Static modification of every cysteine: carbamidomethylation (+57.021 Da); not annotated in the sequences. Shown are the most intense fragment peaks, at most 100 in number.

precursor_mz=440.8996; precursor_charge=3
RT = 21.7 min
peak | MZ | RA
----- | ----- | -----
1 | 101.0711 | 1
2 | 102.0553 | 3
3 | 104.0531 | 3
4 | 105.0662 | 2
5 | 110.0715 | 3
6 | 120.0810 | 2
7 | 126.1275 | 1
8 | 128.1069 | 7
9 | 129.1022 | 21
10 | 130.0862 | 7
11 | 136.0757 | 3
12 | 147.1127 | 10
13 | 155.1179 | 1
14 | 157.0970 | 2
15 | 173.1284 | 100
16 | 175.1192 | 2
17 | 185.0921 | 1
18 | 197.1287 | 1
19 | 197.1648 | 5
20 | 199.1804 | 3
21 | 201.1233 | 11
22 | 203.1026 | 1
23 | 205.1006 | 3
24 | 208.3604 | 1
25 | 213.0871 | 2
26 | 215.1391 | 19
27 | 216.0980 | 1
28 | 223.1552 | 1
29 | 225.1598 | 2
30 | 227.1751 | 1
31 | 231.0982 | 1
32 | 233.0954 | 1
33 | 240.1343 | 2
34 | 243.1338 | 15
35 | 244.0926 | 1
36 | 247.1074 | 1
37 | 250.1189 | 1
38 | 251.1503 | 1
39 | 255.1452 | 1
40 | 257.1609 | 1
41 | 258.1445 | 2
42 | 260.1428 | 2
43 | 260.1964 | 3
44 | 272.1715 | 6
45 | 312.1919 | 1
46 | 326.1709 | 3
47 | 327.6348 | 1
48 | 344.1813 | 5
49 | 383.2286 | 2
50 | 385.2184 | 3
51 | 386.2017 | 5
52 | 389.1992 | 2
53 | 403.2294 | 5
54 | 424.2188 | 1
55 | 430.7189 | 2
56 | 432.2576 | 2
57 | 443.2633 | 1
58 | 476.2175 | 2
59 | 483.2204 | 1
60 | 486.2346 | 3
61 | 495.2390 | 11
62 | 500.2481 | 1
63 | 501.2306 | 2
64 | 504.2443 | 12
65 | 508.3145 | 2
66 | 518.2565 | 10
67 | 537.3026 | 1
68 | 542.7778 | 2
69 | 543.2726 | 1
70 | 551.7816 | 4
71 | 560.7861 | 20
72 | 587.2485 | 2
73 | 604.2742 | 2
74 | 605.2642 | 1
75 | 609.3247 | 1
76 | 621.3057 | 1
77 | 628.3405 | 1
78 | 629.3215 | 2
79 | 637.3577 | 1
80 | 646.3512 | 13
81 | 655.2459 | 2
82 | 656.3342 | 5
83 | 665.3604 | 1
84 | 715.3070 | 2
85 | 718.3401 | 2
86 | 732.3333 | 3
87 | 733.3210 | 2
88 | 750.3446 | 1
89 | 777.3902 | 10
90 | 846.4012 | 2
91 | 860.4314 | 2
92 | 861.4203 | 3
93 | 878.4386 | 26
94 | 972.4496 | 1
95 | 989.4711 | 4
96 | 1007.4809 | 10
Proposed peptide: SIIETMKDQQK
How sure: confident, 99%
Mods: none | Chemical formula: C55H97N15O20S | Monoisotopic mass: 1319.6755 Da | Explained intensity: 78% | Taxon: Homo sapiens | Measured neutral mass: 1319.677 Da | Stretches of unproven order: S1-I2
Matched peaks:
101.0711: immonium Q
102.0553: immonium E
104.0531: immonium M
129.1022: y_1-H2O
130.0862: y_1-NH3
147.1127: y_1
173.1284: a_2
199.1804: int(II-CO)
201.1233: b_2
203.1026: int(ET-CO)
205.1006: int(TM-CO)
213.0871: int(ET-H2O)
215.1391: int(IE-CO)
216.0980: int(DQ-CO)
227.1751: int(II)
231.0982: int(ET)
233.0954: int(TM)
243.1338: int(IE)
244.0926: int(DQ)
257.1609: y_2-H2O
258.1445: y_2-NH3
260.1428: int(MK)
326.1709: int(IET-H2O)
344.1813: int(IET)
385.2184: y_3-H2O
386.2017: y_3-NH3
389.1992: y_6^2
403.2294: y_3
430.7189: y_7-H2O^2
476.2175: int(TMKD)
495.2390: y_8-H2O^2
500.2481: y_4-H2O
501.2306: y_4-NH3
504.2443: y_8^2
518.2565: y_4
551.7816: y_9-H2O^2
560.7861: y_9^2
628.3405: y_5-H2O
629.3215: y_5-NH3
646.3512: y_5
777.3902: y_6
860.4314: y_7-H2O
861.4203: y_7-NH3
878.4386: y_7
989.4711: y_8-H2O
1007.4809: y_8

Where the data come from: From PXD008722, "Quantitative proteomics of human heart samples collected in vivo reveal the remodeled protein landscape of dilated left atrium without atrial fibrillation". Species of origin: Homo sapiens. Sample details: material: right atrium biopsy; clinical group: mitral valve regurgitation; fraction: 7. For digestion, trypsin was used. Fragmentation by HCD; spectra measured on Q Exactive.